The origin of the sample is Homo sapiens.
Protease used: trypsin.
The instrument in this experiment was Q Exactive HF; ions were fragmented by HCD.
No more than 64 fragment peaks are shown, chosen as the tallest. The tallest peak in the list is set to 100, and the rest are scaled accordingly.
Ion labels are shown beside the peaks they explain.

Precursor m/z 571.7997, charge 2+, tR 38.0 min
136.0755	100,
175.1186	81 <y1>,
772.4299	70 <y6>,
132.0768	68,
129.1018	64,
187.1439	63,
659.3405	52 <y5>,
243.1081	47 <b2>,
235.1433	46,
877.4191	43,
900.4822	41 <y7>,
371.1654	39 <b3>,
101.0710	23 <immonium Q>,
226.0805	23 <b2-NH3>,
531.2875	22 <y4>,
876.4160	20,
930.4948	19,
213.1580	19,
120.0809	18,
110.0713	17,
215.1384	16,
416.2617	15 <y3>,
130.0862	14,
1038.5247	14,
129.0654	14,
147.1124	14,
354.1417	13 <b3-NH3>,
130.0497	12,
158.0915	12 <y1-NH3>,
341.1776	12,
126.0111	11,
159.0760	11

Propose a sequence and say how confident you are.
NQQLQDQLR 99%

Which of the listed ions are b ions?
b2 and b3.